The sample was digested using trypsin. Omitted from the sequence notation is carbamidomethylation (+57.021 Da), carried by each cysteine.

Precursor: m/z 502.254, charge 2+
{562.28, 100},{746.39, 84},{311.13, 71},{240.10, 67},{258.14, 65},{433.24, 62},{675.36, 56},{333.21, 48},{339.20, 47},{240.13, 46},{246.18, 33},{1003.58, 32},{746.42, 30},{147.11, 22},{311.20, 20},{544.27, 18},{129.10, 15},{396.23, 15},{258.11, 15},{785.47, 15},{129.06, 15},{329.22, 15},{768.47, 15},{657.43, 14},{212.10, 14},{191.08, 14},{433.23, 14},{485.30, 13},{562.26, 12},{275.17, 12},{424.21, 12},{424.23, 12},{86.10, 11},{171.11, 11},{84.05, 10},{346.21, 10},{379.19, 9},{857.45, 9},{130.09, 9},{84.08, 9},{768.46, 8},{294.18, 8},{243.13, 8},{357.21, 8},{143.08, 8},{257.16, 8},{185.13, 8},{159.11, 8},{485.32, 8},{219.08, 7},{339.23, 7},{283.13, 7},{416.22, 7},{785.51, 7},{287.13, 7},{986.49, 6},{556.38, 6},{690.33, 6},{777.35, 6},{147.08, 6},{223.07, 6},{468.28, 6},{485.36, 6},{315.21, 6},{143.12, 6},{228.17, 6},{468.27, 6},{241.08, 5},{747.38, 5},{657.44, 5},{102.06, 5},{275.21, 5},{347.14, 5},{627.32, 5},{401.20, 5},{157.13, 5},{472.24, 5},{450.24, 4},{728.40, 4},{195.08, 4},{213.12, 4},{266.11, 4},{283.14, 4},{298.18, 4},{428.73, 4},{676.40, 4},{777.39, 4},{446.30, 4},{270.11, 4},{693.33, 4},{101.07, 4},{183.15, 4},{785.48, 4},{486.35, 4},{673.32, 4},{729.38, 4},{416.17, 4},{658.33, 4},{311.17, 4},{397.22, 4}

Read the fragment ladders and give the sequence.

The 2+ precursor ion, m/z 502.254, has neutral mass 1002.493 Da.

y series, read from the C-terminus, beginning at water plus a proton (19.018):
y1 147.11: +128.09 = K
y2 275.17: +128.06 = Q
y3 346.21: +71.04 = A
y4 433.24: +87.03 = S
y5 562.28: +129.04 = E
y6 675.36: +113.08 = L/I
y7 746.39: +71.03 = A
What is left from the last y ion to MH+: 257.11 = a gap (could be A + W, or E + Q, in either order)

These singly charged ions give only part of the sequence: [257.11 Da]ALESAQK. I and L are not distinguished.

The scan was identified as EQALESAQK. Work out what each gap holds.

257.11 = EQ (calculated 257.101)
Whole peptide: calculated 1002.498 Da, measured 1002.493.

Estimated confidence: 0.99
Annotated peaks:
* 86.10 = imm(L/I)
* 102.06 = a1
* 130.09 = y1-NH3
* 147.11 = y1
* 185.13 = AL internal
* 240.10 = b2-H2O
* 241.08 = b2-NH3
* 257.16 = y2-H2O
* 258.11 = b2
* 258.14 = y2-NH3
* 275.17 = y2
* 311.13 = b3-H2O
* 346.21 = y3
* 401.20 = ALES internal
* 416.17 = ESAQ internal
* 416.22 = y4-NH3
* 424.21 = b4-H2O
* 428.73 = y8-H2O++
* 433.24 = y4
* 544.27 = y5-H2O
* 562.28 = y5
* 658.33 = y6-NH3
* 675.36 = y6
* 728.40 = y7-H2O
* 729.38 = y7-NH3
* 746.39 = y7
* 857.45 = y8-NH3